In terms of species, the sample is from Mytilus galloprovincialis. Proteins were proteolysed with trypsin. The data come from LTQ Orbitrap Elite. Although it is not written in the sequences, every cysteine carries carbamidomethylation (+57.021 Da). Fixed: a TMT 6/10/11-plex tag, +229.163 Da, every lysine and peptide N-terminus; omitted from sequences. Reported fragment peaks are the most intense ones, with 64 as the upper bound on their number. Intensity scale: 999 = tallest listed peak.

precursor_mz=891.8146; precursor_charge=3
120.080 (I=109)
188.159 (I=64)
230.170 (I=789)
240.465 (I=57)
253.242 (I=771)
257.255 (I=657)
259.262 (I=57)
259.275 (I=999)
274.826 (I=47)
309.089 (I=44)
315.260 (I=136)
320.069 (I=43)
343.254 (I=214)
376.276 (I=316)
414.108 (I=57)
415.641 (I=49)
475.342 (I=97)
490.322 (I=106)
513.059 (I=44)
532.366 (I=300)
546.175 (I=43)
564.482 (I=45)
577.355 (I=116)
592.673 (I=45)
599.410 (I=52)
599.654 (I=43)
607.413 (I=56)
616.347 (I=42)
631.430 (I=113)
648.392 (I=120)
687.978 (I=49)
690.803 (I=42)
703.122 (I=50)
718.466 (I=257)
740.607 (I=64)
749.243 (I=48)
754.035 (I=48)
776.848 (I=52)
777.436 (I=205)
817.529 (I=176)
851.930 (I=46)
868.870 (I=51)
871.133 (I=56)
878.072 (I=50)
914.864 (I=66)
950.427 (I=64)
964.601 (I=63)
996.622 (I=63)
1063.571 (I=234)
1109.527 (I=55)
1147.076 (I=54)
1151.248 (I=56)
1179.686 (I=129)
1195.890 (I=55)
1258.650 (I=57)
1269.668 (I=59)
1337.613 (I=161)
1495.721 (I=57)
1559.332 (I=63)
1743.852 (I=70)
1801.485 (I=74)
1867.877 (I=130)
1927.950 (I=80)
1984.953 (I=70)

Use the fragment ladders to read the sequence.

The neutral mass is 2672.422 Da for the 3+ precursor at m/z 891.8146.

y series, reading in from the C-terminus, initial value water plus a proton (19.018):
y1 376.276: +357.258 = K(+229.16)
y2 475.342: +99.066 = V
y3 532.366: +57.024 = G
y4 631.430: +99.064 = V
y5 718.466: +87.036 = S
y6 817.529: +99.063 = V
y7 964.601: +147.072 = F
y9 1179.686: +215.085 = a gap consistent with N + T, or Q + S
Subtracting the last y ion from MH+: 1493.74 = an unresolved gap

From a start of one proton (1.007), the b ions read from the N-terminal end:
b1 343.254: +342.247 = L/I with the terminal +229.16
b2 490.322: +147.068 = F
b3 577.355: +87.033 = S
b4 648.392: +71.037 = A
b5 777.436: +129.044 = E

The complement of y 1179.686 lies 717.31 from b 777.436: an unresolved gap

The steps fix LFSAE<gap 717.31><gap 215.085>FVSVGVK, where a mass stands for residues that they leave open. Any L could be I.

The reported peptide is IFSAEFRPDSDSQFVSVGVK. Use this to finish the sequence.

- FRPDSD: calculated 717.308, observed 717.31
- SQ: calculated 215.091, observed 215.085
Calculated mass 2672.422 Da; observed 2672.422 Da.

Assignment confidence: 99%
Labelled peaks: 376.276: y1; 475.342: y2; 532.366: y3; 631.430: y4; 718.466: y5; 817.529: y6; 964.601: y7; 1179.686: y9; 343.254: b1; 490.322: b2; 577.355: b3; 648.392: b4; 777.436: b5; 1063.571: b7-NH3; 315.260: a1; 120.080: immonium F; 230.170: whole tag